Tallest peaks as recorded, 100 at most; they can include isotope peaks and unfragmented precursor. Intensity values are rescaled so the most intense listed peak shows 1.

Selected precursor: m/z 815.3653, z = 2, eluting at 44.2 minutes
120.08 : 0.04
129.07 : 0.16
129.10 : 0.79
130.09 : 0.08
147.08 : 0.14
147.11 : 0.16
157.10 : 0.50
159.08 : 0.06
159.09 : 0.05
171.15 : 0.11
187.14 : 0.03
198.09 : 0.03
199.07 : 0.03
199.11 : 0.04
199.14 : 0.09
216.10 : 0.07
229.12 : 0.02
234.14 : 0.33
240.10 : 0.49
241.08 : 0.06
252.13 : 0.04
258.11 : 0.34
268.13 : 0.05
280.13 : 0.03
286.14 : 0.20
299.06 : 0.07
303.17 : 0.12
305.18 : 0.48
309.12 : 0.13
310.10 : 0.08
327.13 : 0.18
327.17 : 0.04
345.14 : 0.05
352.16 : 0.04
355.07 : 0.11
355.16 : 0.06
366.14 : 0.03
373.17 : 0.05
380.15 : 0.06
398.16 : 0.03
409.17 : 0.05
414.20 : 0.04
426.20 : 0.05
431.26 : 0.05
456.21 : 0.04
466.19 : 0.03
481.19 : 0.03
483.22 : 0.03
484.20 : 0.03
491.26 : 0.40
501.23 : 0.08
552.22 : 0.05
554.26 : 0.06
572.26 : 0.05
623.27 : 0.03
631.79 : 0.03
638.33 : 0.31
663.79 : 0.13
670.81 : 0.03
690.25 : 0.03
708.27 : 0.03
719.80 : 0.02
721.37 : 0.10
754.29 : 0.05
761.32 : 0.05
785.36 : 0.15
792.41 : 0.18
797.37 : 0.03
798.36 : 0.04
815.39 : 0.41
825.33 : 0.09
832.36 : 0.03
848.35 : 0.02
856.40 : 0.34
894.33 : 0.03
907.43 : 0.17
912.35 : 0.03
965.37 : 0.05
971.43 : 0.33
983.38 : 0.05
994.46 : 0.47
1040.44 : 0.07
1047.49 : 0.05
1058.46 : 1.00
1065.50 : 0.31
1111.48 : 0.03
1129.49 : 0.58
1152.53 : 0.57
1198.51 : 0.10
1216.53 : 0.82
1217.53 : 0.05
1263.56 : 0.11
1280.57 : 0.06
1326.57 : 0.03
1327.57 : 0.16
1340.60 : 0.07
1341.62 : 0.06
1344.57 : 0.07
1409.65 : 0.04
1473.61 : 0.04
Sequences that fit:
#1 GVEQSASDAM(+15.99)FWASK, probability 0.99
Formula: C70H104N18O25S; Calculated mass: 1628.7141 Da; Precursor error: +1.2 ppm; Share of listed intensity explained: 76%; Cleavages seen: 13 of 14
Fragment matches:
* 147.11 = y1
* 234.14 = y2
* 305.18 = y3
* 491.26 = y4
* 638.33 = y5
* 785.36 = y6
* 856.40 = y7
* 971.43 = y8
* 1058.46 = y9
* 1129.49 = y10
* 1216.53 = y11
* 1344.57 = y12
* 157.10 = b2
* 286.14 = b3
* 414.20 = b4
* 501.23 = b5
* 572.26 = b6
* 130.09 = y1-NH3
* 721.37 = y6-CH4SO
* 792.41 = y7-CH4SO
* 907.43 = y8-CH4SO
* 994.46 = y9-CH4SO
* 1040.44 = y9-H2O
* 1065.50 = y10-CH4SO
* 1111.48 = y10-H2O
* 1152.53 = y11-CH4SO
* 1198.51 = y11-H2O
* 1326.57 = y12-H2O
* 1327.57 = y12-NH3
* 663.79 = y12-H2O 2+
* 268.13 = b3-H2O
* 483.22 = b5-H2O
* 484.20 = b5-NH3
* 554.26 = b6-H2O
* 129.10 = a2
* 159.08 = int(SA)
* 198.09 = int(QS-H2O)
* 216.10 = int(QS)
* 229.12 = int(VE)
* 240.10 = int(EQ-H2O)
* 258.11 = int(EQ)
* 327.13 = int(EQS-H2O)
* 345.14 = int(EQS)
* 552.22 = int(AM(+15.99)FW)
* 120.08 = imm F
* 159.09 = imm W

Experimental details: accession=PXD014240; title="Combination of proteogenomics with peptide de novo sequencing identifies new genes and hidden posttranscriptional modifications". Derived from Sordaria macrospora. Sample conditions: strain: R19027 (wild type); genotype: wild type; genome: PRJNA391581; material: mycelium; time: 7 days; medium: BMM liquid medium; method: trypsin digestion, pH 8. Proteolysis: trypsin.